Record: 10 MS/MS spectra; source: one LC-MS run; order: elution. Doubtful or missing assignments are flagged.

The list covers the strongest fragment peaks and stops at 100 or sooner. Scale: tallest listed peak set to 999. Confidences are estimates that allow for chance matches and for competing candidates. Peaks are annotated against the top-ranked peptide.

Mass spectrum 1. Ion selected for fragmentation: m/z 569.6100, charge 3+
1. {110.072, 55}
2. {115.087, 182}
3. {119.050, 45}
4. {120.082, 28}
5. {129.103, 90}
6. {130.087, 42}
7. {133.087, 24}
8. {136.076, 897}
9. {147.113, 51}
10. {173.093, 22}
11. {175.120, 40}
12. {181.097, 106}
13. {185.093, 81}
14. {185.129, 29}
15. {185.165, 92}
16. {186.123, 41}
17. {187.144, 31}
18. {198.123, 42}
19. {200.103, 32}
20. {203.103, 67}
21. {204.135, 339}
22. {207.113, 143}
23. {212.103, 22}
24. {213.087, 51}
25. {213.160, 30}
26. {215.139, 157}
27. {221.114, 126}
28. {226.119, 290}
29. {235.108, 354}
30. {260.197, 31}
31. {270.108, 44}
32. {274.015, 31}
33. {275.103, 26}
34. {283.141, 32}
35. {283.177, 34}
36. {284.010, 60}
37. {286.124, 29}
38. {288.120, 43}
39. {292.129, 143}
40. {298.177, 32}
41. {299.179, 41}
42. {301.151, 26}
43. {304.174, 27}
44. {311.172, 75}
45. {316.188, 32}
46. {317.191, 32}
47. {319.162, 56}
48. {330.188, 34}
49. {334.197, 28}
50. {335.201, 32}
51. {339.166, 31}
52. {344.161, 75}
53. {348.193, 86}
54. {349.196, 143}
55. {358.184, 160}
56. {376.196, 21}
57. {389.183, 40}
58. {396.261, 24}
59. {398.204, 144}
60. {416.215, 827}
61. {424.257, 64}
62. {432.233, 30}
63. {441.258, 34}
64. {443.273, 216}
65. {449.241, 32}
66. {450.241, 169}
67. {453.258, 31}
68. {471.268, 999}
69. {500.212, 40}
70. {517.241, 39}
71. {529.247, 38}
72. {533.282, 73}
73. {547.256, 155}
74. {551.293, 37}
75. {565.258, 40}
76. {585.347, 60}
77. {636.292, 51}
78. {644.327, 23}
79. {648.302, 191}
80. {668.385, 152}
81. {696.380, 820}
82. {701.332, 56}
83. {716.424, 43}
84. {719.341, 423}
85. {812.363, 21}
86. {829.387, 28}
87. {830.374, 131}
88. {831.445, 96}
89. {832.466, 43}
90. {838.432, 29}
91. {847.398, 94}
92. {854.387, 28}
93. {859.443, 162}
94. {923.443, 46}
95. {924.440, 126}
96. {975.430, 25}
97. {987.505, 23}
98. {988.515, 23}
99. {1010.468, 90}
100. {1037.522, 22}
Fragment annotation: y1 +K at 147.113, y2 +G at 204.135, y3 +D at 319.162, y4 +P at 416.215, y5 +M at 547.256, y6 +T at 648.302, y7 +A at 719.341, y8 +Q at 847.398, y9 +Y at 1010.468, b3 +RNS at 358.184, b4 +L at 471.268, b6 +PQ at 696.380, b7 +Y at 859.443, b8 +Q at 987.505, y1-H2O at 129.103, y1-NH3 at 130.087, y2-H2O at 186.123, y3-H2O at 301.151, y4-H2O at 398.204, y5-H2O at 529.247, y7-H2O at 701.332, y8-H2O at 829.387, y8-NH3 at 830.374, b4-H2O at 453.258, b5-NH3 at 551.293, a3 at 330.188, a4 at 443.273, a6 at 668.385, a7 at 831.445, int AT at 173.093, int PD-CO at 185.093, int PQ-CO at 198.123, int QA at 200.103, int PD at 213.087, int PQ at 226.119, int PDG at 270.108, int QY at 292.129, int SLP at 298.177, int PQY at 389.183, int PQYQ at 517.241, imm. Y at 136.076, b8 iso1 at 988.515
Peptide call: RNSLPQYQATMPDGK isolated at M+1, 0.90

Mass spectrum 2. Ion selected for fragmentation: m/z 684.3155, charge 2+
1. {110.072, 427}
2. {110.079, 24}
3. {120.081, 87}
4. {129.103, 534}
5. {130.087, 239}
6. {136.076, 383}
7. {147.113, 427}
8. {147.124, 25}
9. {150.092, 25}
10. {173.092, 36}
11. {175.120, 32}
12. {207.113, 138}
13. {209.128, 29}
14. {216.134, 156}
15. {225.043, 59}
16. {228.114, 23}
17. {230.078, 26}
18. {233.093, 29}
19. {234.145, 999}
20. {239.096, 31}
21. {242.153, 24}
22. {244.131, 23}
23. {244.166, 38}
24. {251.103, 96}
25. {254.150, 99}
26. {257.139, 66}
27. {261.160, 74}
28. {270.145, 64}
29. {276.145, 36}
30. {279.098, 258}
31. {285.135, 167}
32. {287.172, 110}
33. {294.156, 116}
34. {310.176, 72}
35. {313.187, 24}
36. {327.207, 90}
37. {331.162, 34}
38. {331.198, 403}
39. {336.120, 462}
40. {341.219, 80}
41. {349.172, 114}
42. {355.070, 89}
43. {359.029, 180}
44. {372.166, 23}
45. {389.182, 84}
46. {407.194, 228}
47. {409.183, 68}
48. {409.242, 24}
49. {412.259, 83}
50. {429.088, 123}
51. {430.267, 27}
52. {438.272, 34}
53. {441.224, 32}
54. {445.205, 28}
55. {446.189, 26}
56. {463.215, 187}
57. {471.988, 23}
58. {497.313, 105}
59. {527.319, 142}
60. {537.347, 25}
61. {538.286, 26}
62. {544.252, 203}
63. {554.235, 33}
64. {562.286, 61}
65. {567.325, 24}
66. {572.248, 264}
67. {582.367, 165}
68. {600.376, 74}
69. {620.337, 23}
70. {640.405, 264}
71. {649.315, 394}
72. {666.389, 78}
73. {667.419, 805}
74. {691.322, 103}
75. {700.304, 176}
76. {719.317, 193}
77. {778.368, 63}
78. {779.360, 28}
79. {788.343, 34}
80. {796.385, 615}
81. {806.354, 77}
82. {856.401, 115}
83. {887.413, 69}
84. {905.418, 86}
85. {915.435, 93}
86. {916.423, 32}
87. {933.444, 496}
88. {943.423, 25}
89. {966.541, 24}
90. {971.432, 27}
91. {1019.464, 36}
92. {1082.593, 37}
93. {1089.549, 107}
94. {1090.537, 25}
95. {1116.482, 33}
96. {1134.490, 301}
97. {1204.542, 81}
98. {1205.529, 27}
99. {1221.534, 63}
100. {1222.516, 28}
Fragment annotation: y1 +K at 147.113, y2 +S at 234.145, y3 +D at 349.172, y4 +N at 463.215, y5 +V at 562.286, y6 +S at 649.315, y7 +F at 796.385, y8 +H at 933.444, b2 +YD at 279.098, b3 +G at 336.120, b5 +VH at 572.248, b6 +F at 719.317, b7 +S at 806.354, b8 +V at 905.418, b9 +N at 1019.464, b10 +D at 1134.490, y1-H2O at 129.103, y1-NH3 at 130.087, y2-H2O at 216.134, y3-H2O at 331.162, y4-H2O at 445.205, y4-NH3 at 446.189, y7-H2O at 778.368, y7-NH3 at 779.360, y8-H2O at 915.435, y8-NH3 at 916.423, b5-H2O at 554.235, b7-H2O at 788.343, b8-H2O at 887.413, b10-H2O at 1116.482, a2 at 251.103, a5 at 544.252, a6 at 691.322, int ND at 230.078, int HF-CO at 257.139, int HF at 285.135, int GVH at 294.156, int HFS at 372.166, int DGVH at 409.183, int GVHF at 441.224, imm. H at 110.072, imm. F at 120.081, imm. Y at 136.076
Peptide call: YDGVHFSVNDSK, 0.99

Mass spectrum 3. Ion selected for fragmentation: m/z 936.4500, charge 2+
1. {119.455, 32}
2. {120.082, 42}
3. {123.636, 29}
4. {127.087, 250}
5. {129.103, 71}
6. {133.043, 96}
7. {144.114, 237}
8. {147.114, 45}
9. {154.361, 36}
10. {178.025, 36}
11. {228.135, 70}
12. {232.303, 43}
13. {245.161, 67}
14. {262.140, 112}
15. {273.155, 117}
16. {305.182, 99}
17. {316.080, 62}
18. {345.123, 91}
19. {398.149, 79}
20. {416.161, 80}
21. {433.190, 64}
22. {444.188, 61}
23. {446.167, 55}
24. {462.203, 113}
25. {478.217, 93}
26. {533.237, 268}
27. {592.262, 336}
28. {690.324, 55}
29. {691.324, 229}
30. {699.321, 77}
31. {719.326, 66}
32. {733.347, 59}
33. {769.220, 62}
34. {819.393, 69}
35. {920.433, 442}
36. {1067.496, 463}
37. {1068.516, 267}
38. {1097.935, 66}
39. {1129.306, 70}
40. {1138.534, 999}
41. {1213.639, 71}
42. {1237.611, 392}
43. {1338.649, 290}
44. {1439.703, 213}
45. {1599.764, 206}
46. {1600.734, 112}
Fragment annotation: y1 +K at 147.114, y2 +D at 262.140, y4 +SE at 478.217, y5 +N at 592.262, y6 +V at 691.324, y7 +Q at 819.393, y8 +T at 920.433, y9 +F at 1067.496, y10 +A at 1138.534, y11 +V at 1237.611, y12 +T at 1338.649, y13 +T at 1439.703, y14 +C(cam) at 1599.764, b2 +(carb)-KT at 273.155, b3 +C(cam) at 433.190, y1-H2O at 129.103, b3-NH3 at 416.161, a1 at 144.114, a2 at 245.161, int QV at 228.135, int C(cam)TTV at 462.203, imm. F at 120.082, imm. C(cam) at 133.043
Peptide call: (carb)-KTC(cam)TTVAFTQVNSEDK, 0.95

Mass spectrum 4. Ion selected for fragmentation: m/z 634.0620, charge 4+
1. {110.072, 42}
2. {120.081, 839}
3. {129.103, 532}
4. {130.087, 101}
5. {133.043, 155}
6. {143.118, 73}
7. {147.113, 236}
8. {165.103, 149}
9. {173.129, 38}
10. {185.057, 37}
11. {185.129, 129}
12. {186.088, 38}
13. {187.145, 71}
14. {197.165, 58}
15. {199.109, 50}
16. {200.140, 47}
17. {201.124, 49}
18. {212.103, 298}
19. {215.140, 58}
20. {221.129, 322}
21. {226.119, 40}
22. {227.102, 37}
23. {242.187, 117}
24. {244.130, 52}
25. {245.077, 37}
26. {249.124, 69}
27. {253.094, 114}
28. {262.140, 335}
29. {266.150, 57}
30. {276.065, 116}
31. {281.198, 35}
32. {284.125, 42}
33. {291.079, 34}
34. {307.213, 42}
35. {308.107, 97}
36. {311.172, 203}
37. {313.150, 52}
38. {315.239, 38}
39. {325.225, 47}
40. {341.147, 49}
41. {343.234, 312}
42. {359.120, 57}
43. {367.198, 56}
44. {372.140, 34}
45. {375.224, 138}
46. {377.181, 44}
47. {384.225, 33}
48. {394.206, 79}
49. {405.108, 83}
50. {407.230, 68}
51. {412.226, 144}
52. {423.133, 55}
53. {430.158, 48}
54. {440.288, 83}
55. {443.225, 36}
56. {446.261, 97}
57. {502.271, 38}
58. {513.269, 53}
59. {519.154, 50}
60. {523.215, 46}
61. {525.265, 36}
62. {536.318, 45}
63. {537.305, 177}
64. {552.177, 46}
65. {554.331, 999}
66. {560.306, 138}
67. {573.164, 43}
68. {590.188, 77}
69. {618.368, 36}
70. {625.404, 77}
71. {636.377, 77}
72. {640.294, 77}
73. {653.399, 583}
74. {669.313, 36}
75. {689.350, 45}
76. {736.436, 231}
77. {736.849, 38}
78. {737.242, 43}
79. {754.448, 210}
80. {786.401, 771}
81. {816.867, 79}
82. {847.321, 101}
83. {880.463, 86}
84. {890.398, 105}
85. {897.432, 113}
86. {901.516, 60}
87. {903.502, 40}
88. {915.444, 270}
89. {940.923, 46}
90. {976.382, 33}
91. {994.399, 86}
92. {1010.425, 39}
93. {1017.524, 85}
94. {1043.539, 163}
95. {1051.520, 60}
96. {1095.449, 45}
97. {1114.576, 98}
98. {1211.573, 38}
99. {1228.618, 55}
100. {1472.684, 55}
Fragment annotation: y1 +K at 147.113, y2 +D at 262.140, y3 +L at 375.224, y4 +A at 446.261, y5 +N at 560.306, y6 +E at 689.350, y7 +P at 786.401, y8 +E at 915.444, y9 +K at 1043.539, y10 +A at 1114.576, y11 +N at 1228.618, y13 +DE at 1472.684, y13++ at 736.849, y14++ +C(cam) at 816.867, y15++ +F at 890.398, y16++ +T at 940.923, b2 +KI at 242.187, b3 +T at 343.234, b4 +P at 440.288, b5 +N at 554.331, b6 +V at 653.399, b7 +T at 754.448, b8 +F at 901.516, y1-H2O at 129.103, y1-NH3 at 130.087, y2-H2O at 244.130, y8-H2O at 897.432, y9-H2O++ at 513.269, b3-H2O at 325.225, b5-H2O at 536.318, b5-NH3 at 537.305, b6-NH3 at 636.377, b7-H2O at 736.436, a3 at 315.239, a6 at 625.404, int VT-CO at 173.129, int AL at 185.129, int NA at 186.088, int IT-CO at 187.145, int TP at 199.109, int AK at 200.140, int VT at 201.124, int PN at 212.103, int IT at 215.140, int TF-CO at 221.129, int EP at 227.102, int DE at 245.077, int TF at 249.124, int C(cam)D at 276.065, int FC(cam) at 308.107, int PNV at 311.172, int TPN at 313.150, int PEN at 341.147, int DEN at 359.120, int C(cam)DE at 405.108, int FC(cam)D at 423.133, int DENA at 430.158, int ENAK at 443.225, int C(cam)DEN at 519.154, int PENAL at 525.265, int FC(cam)DE at 552.177, int PENALD at 640.294, imm. F at 120.081, imm. C(cam) at 133.043
Peptide call: KITPNVTFC(cam)DENAKEPENALDK, 0.99

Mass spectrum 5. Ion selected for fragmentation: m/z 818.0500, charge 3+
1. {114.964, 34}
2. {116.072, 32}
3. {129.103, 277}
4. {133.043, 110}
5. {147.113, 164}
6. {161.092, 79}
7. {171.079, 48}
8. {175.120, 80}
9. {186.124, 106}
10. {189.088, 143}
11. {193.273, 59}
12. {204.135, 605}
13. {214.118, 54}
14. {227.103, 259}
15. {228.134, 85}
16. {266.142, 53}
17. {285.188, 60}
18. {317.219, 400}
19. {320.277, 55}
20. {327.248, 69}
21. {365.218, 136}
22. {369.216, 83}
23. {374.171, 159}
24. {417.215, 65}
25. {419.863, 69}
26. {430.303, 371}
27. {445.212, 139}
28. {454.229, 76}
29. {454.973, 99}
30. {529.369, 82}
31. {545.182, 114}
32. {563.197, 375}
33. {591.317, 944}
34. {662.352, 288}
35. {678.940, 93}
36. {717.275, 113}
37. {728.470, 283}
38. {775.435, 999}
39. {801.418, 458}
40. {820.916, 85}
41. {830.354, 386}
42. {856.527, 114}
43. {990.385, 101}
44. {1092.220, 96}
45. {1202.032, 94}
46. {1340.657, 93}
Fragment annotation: y1 +K at 147.113, y2 +G at 204.135, y3 +L at 317.219, y4 +L at 430.303, y5 +V at 529.369, y7 +AQ at 728.470, y8 +Q at 856.527, b2 +TS at 189.088, b6 at 563.197, b8 +PG at 717.275, b9 +I at 830.354, b10 +C(cam) at 990.385, y1-H2O at 129.103, y2-H2O at 186.124, b2-H2O at 171.079, b6-H2O at 545.182, a2 at 161.092, imm. C(cam) at 133.043
Peptide call: TSGSDDPGIC(cam)SNTDSTQAQVLLGK isolated at M+1, 0.90

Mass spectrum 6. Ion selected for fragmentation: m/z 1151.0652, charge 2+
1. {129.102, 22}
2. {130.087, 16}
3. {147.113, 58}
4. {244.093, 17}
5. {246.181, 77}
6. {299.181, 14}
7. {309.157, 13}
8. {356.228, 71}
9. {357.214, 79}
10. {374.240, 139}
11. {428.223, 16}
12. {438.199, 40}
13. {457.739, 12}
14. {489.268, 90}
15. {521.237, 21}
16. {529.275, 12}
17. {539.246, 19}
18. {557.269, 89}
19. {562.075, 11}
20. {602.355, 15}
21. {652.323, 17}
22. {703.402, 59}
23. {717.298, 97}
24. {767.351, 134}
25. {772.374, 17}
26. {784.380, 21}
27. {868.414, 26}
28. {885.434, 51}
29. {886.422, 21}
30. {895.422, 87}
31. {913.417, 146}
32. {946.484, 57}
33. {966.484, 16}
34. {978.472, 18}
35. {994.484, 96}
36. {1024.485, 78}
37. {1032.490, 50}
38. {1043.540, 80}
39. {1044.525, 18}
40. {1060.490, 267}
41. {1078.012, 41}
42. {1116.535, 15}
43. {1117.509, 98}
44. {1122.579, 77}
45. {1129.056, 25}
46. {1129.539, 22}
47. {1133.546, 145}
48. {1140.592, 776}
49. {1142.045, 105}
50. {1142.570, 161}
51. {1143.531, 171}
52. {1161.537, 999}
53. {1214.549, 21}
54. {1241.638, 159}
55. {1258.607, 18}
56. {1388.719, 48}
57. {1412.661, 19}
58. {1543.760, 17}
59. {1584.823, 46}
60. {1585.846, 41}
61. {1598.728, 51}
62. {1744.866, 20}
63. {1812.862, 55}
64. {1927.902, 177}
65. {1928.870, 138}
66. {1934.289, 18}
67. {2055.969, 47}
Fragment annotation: y1 +K at 147.113, y2 +V at 246.181, y3 +Q at 374.240, y4 +D at 489.268, y5 +L at 602.355, y6 +T at 703.402, y9 +GGE at 946.484, y10 +P at 1043.540, y11 +P at 1140.592, y12 +T at 1241.638, y13 +F at 1388.719, y15 +PV at 1584.823, y16 +C(cam) at 1744.866, b3 +AAR at 299.181, b4 +E at 428.223, b5 +E at 557.269, b6 +C(cam) at 717.298, b8 +PV at 913.417, b9 +F at 1060.490, b10 +T at 1161.537, b11 +P at 1258.607, b13 +PG at 1412.661, b15 +GE at 1598.728, b17 +TL at 1812.862, b18 +D at 1927.902, b19 +Q at 2055.969, b20++ +V at 1078.012, y1-H2O at 129.102, y1-NH3 at 130.087, y3-H2O at 356.228, y3-NH3 at 357.214, y11-H2O at 1122.579, b8-H2O at 895.422, b10-H2O at 1143.531, a5 at 529.275, a9 at 1032.490, a10 at 1133.546, p-H2O++ at 1142.045, int DQ at 244.093, int PPGG at 309.157, int PPGGE at 438.199, int PPGGET at 539.246
Peptide call: AAREEC(cam)PVFTPPGGETLDQVK, 0.99

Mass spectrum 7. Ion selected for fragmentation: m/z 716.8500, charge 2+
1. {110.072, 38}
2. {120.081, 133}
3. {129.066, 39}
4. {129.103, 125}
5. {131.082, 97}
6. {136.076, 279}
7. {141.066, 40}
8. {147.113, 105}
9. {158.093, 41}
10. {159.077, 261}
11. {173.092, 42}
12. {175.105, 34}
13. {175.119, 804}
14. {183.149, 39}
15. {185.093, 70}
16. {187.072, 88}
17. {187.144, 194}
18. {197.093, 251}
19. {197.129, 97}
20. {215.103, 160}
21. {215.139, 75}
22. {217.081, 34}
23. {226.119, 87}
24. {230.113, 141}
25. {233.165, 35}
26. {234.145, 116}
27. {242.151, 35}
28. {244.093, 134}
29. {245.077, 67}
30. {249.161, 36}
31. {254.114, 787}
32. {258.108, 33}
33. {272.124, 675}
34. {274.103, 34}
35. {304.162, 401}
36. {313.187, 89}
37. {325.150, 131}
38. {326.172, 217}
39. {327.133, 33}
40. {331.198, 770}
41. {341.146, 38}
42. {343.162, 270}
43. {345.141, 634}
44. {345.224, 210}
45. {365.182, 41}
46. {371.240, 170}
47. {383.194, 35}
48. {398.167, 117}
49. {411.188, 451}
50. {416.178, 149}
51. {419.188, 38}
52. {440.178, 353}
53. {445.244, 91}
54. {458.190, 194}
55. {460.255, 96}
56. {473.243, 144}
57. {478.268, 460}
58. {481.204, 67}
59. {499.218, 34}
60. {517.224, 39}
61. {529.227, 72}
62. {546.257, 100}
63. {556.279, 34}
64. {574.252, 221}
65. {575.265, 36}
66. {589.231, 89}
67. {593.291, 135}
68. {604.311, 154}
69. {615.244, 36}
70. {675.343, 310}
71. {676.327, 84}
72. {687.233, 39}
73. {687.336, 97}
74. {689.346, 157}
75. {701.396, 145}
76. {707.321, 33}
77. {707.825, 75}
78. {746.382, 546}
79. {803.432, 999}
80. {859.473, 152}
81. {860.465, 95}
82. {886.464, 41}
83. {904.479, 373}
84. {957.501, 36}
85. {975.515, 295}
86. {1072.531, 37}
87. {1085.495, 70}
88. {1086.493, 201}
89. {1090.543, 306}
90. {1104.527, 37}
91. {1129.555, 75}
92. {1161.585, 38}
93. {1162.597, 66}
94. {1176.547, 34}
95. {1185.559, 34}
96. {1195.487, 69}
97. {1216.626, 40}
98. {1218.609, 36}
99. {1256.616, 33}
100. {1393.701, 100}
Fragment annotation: y1 +K at 147.113, y2 +S at 234.145, y3 +P at 331.198, y4 +F at 478.268, y5 +D at 593.291, y7 +PL at 803.432, y8 +T at 904.479, y9 +A at 975.515, y1-H2O at 129.103, y3-H2O at 313.187, y4-H2O at 460.255, y6-NH3 at 689.346, y8-H2O at 886.464, y9-H2O at 957.501, y10-NH3 at 1072.531, b11-NH3 at 1085.495, int TGA at 230.113, int PLD at 326.172, int PLDF at 473.243, imm. F at 120.081
Peptide call: (carb)-ATGANATPLDFPSK, 0.90

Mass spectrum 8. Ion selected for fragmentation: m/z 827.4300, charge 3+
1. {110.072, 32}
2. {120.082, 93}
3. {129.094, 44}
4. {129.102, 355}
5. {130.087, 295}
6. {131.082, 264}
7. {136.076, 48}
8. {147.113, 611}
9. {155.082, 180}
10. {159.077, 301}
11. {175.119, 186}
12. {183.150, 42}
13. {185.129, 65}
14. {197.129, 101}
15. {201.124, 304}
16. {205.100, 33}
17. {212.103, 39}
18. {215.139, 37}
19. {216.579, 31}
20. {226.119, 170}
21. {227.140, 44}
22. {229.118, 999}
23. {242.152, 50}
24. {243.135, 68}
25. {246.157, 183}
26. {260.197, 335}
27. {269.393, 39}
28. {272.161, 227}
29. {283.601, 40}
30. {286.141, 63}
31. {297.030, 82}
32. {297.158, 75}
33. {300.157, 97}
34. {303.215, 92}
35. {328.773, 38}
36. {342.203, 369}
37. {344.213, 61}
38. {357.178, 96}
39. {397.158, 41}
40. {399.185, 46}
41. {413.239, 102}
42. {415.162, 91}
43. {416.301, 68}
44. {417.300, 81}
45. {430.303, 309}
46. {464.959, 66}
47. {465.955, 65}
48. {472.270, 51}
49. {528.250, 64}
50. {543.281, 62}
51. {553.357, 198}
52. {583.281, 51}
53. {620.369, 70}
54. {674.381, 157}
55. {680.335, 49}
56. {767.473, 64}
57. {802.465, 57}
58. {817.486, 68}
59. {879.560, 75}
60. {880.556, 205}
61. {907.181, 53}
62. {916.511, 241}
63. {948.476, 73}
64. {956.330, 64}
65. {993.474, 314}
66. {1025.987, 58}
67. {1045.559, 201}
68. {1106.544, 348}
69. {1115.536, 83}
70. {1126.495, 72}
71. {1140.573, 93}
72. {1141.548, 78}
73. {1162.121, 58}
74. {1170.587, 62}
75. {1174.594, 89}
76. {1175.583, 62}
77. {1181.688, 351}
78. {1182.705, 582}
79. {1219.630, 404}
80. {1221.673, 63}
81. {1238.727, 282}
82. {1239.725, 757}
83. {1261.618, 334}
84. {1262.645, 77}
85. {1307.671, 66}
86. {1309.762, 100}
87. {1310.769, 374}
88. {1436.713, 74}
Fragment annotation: y1 +K at 147.113, y2 +I at 260.197, y4 +GI at 430.303, y6 +EN(deam) at 674.381, y7 +K at 802.465, y8 +N at 916.511, y9 +E at 1045.559, y10 +E at 1174.594, y11 +S at 1261.618, b2 +SA at 159.077, b3 +L at 272.161, b9 at 993.474, b10 +L at 1106.544, b11 +L at 1219.630, b18++ at 1025.987, y1-H2O at 129.102, y1-NH3 at 130.087, a2 at 131.082, int N(deam)GI at 286.141, imm. Y at 136.076
Peptide call: SALESGRYELLSEENKEN(deam)GIIK, 0.90

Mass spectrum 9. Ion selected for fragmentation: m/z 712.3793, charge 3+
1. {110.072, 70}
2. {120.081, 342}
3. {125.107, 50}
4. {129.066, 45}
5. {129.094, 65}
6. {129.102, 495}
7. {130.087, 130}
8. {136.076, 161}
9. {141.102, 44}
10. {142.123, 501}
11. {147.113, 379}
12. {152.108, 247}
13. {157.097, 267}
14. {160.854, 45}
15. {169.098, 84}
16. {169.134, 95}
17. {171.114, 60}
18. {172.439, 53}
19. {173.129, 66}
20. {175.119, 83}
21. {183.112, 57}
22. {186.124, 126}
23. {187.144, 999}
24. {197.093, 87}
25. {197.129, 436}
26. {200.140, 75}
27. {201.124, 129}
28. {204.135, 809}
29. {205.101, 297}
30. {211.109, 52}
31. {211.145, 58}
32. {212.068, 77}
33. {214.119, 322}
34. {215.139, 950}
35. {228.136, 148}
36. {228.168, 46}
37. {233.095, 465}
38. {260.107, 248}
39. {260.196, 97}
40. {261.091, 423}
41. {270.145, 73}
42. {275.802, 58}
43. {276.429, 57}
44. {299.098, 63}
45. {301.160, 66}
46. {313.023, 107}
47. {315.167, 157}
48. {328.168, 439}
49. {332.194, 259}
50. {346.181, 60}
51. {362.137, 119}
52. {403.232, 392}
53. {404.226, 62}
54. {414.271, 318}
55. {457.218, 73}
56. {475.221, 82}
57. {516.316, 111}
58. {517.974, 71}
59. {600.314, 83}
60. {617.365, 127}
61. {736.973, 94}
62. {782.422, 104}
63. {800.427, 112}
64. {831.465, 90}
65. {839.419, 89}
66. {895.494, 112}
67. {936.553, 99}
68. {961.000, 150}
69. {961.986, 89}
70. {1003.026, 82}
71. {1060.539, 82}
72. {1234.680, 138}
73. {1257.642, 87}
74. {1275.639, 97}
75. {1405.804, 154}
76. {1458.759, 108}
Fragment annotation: y1 +K at 147.113, y2 +G at 204.135, y3 +Q at 332.194, y4 +A at 403.232, y5 +I at 516.316, y6 +T at 617.365, y17++ at 961.000, b2 +LT at 215.139, b3 +M at 346.181, b4 +Q(deam) at 475.221, y1-H2O at 129.102, y1-NH3 at 130.087, y2-H2O at 186.124, y3-NH3 at 315.167, b2-H2O at 197.129, b3-H2O at 328.168, b4-H2O at 457.218, a2 at 187.144, int SL-CO at 173.129, int SL-H2O at 183.112, int SL at 201.124, int TM-CO at 205.101, int TM at 233.095, int MQ(deam) at 261.091, int TMQ(deam) at 362.137, imm. F at 120.081
Peptide call: LTMQ(deam)VSSLQREPFTIAQGK, 0.80; LTMQVSSLQ(deam)REPFTIAQGK, 0.20
Localization is not certain.

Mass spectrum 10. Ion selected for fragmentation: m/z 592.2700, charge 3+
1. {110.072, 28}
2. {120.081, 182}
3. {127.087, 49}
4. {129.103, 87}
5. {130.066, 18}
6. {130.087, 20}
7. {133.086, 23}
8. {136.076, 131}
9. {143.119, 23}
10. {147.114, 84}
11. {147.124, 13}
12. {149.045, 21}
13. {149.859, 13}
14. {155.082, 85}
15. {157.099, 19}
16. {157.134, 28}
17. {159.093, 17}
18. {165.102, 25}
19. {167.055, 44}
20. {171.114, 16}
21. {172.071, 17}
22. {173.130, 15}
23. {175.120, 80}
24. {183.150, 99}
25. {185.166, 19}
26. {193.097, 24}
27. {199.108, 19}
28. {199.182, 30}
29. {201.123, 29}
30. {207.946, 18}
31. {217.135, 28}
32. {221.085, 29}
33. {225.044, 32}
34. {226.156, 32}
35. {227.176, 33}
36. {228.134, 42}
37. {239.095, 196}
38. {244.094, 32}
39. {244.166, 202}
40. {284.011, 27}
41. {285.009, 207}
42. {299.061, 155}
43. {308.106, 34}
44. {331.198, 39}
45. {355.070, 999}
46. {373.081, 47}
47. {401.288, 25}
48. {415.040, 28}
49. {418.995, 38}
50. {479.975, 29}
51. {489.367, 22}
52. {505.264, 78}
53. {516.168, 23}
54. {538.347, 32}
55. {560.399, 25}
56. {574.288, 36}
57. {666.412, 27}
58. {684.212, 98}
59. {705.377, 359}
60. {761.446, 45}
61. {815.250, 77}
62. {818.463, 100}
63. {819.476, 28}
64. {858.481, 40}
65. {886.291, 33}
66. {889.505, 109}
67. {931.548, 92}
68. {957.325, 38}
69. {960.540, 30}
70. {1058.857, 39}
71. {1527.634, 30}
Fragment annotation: y1 +K at 147.114, y2 +P at 244.166, y3 +S at 331.198, y5 +SS at 505.264, y7 +LS at 705.377, y8 +L at 818.463, y9 +A at 889.505, y10 +A at 960.540, b2 +FC(cam) at 308.106, b5 +ESC(cam) at 684.212, b6 +M at 815.250, b7 +A at 886.291, b8 +A at 957.325, y1-H2O at 129.103, y1-NH3 at 130.087, y2-H2O at 226.156, y3-H2O++ at 157.099, y6-H2O at 574.288, imm. F at 120.081
Peptide call: FC(cam)ESC(cam)MAALLSSSSPK, 0.90

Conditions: Species sampled: Homo sapiens. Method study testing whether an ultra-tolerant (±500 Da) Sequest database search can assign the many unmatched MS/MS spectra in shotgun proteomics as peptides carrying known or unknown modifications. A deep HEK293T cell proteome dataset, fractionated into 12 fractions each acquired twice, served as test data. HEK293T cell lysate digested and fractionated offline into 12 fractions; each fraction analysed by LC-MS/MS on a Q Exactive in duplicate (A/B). Experimental condition: strain: HEK293T; material: cells; method: Q Exactive, data-dependent MS/MS. Digestion of the proteins employed trypsin. Fragment ions were generated by HCD.